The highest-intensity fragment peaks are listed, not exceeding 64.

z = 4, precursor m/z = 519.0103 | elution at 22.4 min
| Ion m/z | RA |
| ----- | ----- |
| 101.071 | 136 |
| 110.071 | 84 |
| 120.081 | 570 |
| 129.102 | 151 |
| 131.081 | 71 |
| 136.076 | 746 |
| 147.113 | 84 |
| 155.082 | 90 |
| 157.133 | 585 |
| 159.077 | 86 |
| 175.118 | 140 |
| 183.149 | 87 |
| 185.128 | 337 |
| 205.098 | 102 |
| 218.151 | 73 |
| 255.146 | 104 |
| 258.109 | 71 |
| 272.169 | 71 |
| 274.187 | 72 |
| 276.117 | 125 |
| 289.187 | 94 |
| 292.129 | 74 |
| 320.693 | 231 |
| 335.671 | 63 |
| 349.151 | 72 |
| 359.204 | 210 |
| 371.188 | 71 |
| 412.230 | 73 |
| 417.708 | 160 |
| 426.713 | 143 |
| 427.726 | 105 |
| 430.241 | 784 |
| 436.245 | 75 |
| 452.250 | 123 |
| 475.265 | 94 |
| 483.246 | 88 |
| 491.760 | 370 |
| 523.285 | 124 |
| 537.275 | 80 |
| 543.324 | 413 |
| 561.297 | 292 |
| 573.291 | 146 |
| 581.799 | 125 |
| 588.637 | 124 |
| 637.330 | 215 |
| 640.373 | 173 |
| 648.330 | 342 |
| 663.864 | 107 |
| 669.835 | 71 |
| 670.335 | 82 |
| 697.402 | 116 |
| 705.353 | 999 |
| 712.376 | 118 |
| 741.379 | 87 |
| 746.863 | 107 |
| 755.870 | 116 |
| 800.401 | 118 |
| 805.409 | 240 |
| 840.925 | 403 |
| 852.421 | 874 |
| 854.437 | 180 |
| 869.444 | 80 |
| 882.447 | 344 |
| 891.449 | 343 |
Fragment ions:
| m/z | ion |
|---|---|
| 101.071 | imm(Q) |
| 110.071 | imm(H) |
| 120.081 | b2-H2O 2+ |
| 129.102 | y1-H2O |
| 136.076 | imm(Y) |
| 147.113 | y1 |
| 218.151 | y2 |
| 289.187 | y3 |
| 335.671 | b5 2+ |
| 349.151 | internal YNA |
| 371.188 | b6 2+ |
| 427.726 | b7 2+ |
| 452.250 | y4 |
| 483.246 | b8-NH3 2+ |
| 491.760 | b8 2+ |
| 523.285 | y5 |
| 573.291 | b9 2+ |
| 637.330 | y6 |
| 670.335 | b5 |
| 741.379 | b6 |
| 800.401 | y7 |
Sequences that fit:
1. KQEFHALQYQYNAYAAK (99%)
Modifications: none
Calculated mass: 2072.0116 Da
Mass error: +0.3 ppm
Bond coverage: 12 of 16
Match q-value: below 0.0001
Protein match: Lipoprotein (Amuc_1486, B2UL35)
Species: Akkermansia muciniphila
Observed mass: 2072.012 Da
Order not fixed by the main ion series: K1-H5
Looks chimeric with: ALFGSGTEVR (2+), giving y1 175.118, b2 185.128, y2 274.187, y5 561.297, y6 648.330, y7 705.353, y8 852.421

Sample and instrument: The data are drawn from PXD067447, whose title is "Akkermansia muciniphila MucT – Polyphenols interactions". Species: Akkermansia muciniphila ATCC BAA-835. Proteolysis was carried out with trypsin. Acquisition details: instrument Orbitrap Exploris 480, fragmentation HCD.